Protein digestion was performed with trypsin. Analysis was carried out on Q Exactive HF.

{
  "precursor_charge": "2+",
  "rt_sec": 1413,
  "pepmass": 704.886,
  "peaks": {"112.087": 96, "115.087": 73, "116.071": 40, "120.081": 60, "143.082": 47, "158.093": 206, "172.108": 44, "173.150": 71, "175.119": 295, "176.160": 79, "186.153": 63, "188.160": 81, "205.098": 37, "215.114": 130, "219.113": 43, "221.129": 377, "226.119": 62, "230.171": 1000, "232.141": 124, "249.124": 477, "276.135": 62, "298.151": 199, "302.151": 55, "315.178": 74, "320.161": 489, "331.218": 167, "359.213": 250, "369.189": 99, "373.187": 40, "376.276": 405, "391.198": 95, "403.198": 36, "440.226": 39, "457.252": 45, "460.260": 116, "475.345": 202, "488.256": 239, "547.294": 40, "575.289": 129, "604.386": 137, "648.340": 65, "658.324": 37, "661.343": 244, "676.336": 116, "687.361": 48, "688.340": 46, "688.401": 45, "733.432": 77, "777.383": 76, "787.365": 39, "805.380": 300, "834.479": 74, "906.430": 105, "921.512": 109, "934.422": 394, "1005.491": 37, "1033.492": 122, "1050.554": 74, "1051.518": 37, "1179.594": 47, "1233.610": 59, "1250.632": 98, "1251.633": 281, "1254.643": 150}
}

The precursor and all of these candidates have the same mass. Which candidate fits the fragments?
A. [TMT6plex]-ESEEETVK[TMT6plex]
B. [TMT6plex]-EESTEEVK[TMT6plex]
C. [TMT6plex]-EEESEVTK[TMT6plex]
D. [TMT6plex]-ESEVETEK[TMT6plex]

The answer is [TMT6plex]-EESTEEVK[TMT6plex], option B.

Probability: 0.99
Marked peaks: 376.276 [y1] | 475.345 [y2] | 604.386 [y3] | 733.432 [y4] | 834.479 [y5] | 921.512 [y6] | 1050.554 [y7] | 359.213 [b1] | 488.256 [b2] | 575.289 [b3] | 676.336 [b4] | 805.380 [b5] | 934.422 [b6] | 1033.492 [b7] | 658.324 [b4-H2O] | 787.365 [b5-H2O] | 331.218 [a1] | 460.260 [a2] | 547.294 [a3] | 648.340 [a4] | 777.383 [a5] | 906.430 [a6] | 1005.491 [a7] | 230.171 [whole tag]